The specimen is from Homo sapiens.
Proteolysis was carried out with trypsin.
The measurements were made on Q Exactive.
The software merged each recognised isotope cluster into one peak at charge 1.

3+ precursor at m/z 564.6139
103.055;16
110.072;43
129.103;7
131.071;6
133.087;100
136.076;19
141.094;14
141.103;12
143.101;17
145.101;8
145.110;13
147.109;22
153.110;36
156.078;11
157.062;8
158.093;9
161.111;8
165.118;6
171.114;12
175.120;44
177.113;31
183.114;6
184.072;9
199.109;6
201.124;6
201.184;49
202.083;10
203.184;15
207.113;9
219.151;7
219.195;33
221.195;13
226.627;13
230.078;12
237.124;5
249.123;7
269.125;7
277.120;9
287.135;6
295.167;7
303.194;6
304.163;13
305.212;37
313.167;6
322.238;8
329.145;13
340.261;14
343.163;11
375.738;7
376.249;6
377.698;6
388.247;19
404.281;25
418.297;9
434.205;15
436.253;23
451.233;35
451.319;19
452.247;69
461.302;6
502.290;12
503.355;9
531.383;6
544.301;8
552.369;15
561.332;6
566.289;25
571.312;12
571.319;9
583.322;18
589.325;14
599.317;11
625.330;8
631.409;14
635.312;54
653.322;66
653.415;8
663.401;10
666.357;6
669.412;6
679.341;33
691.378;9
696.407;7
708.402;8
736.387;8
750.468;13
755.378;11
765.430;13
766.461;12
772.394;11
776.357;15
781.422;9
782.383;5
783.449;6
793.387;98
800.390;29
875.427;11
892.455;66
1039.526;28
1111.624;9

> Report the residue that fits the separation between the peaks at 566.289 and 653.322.
Taking the difference yields 87.033, in agreement with serine (S), residue mass 87.032.

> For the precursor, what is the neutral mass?
1690.820 Da, obtained as 3 × (m/z − 1.00728).

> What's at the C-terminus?
R, that is, arginine.

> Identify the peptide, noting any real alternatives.
(itraq8)-M(ox)NSFVNDIFER - 0.99

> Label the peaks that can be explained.
m/z 158.093: y1-NH3
m/z 175.120: y1
m/z 287.135: y2-NH3
m/z 304.163: y2
m/z 305.212: cleaved tag
m/z 329.145: internal-VND
m/z 343.163: internal-NDI
m/z 434.205: y3-NH3
m/z 451.233: y3
m/z 452.247: b1
m/z 566.289: b2
m/z 589.325: b3-CH4SO
m/z 625.330: a3
m/z 635.312: b3-H2O
m/z 653.322: b3
m/z 679.341: y5
m/z 772.394: a4
m/z 776.357: y6-NH3
m/z 782.383: b4-H2O
m/z 793.387: y6
m/z 800.390: b4
m/z 875.427: y7-NH3
m/z 892.455: y7
m/z 1039.526: y8

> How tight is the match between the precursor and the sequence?
Compared with the calculated m/z (564.6170), the error amounts to -5.5 ppm.

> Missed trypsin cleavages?
Missed cleavages: none.